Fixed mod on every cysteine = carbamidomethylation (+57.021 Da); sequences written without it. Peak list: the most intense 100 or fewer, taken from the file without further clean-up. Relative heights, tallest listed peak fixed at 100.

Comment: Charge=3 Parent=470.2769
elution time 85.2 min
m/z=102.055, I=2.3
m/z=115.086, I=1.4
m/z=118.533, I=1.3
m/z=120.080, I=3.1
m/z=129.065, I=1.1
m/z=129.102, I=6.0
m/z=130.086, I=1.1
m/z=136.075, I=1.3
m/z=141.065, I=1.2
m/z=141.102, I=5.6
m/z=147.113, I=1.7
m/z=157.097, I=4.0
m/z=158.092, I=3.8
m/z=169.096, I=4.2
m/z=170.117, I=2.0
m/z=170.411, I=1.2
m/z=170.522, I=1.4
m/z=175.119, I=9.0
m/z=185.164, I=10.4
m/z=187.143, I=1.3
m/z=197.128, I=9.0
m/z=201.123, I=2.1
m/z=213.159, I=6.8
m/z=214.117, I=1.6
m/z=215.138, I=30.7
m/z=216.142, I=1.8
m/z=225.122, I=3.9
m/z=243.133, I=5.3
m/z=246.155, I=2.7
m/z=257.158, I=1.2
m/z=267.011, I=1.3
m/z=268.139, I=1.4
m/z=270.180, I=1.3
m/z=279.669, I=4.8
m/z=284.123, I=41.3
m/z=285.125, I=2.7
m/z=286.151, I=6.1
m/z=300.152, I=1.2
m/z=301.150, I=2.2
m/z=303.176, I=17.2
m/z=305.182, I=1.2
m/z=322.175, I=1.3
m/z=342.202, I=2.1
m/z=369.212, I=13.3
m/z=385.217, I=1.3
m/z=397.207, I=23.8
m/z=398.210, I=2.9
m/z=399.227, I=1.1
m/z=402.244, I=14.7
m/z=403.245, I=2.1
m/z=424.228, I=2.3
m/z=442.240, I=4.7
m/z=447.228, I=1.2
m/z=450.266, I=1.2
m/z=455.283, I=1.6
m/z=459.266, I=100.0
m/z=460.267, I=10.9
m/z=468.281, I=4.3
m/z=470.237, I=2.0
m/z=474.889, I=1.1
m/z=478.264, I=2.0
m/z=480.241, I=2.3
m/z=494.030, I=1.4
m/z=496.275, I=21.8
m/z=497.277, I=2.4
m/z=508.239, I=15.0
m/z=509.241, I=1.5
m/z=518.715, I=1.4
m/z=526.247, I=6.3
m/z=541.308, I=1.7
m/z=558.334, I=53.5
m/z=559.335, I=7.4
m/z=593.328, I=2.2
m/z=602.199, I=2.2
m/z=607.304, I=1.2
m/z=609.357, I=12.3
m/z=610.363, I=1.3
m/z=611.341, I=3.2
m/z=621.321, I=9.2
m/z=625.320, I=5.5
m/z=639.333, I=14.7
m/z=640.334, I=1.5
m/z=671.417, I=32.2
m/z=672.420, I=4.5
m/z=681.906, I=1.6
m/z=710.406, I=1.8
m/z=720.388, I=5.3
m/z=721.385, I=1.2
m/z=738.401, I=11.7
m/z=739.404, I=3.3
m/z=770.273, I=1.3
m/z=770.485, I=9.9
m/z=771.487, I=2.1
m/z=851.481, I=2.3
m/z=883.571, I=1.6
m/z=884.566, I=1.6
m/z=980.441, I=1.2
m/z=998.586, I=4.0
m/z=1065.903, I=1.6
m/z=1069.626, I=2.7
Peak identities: y1 +R = 175.12, y2 +A = 246.16, y3 +G = 303.18, y4 +V = 402.24, y5 +G = 459.27, y6 +V = 558.33, y6^2+ = 279.67, y7 +I = 671.42, y8 +V = 770.49, y9 +I = 883.57, y10 +D = 998.59, y11 +A = 1069.63, b2 +EL = 243.13, b5 +PAD = 526.25, b6 +I = 639.33, b7 +V = 738.40, b8 +I = 851.48, y1-17 = 158.09, y3-17 = 286.15, y4-17 = 385.22, y5-17 = 442.24, y6-17 = 541.31, b2-18 = 225.12, b3-18 = 322.18, b5-18 = 508.24, b6-18 = 621.32, b7-18 = 720.39, a1 = 102.06, a2 = 215.14, a6 = 611.34, a7 = 710.41, internal GA = 129.07, internal VG-28 = 129.10, internal PA-28 = 141.10, internal VG = 157.10, internal PA = 169.10, internal IV-28 = 185.16, internal IV = 213.16, internal GVG = 214.12, internal IVG = 270.18, internal PAD = 284.12, internal ADI = 300.15, internal LPAD = 397.21, internal PADIV = 496.28, internal PADIVI = 609.36, a2 isotope = 216.14, internal PAD isotope = 285.13, internal LPAD isotope = 398.21, y4 isotope = 403.25, y5 isotope = 460.27, internal PADIV isotope = 497.28, b5-18 isotope = 509.24, y6 isotope = 559.34, internal PADIVI isotope = 610.36, b6 isotope = 640.33, y7 isotope = 672.42, b7-18 isotope = 721.39, b7 isotope = 739.40, y8 isotope = 771.49
Proposed peptide: ELPADIVIVGVGAR
Certainty: secure
Modified residues: none
Molecular formula: C63H109N17O19
Theoretical neutral mass: 1407.8086 Da
Explained intensity: 86%
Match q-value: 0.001
Precursor neutral mass: 1407.809 Da
Residues the ladder does not order: E1-L2

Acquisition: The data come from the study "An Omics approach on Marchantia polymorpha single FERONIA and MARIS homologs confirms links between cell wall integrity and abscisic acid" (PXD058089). Species of origin: Marchantia polymorpha. Sample conditions: run type: fraction series; material: thallus with rhizoids; pooled conditions: Tak-1, Tak-2, Mpfer-1, Mpmri-1; extract: strong cation exchange fractionation; fraction: SCX fraction 5. Proteolysis was carried out with trypsin. MS2 spectra: HCD, acquired on Q Exactive Plus.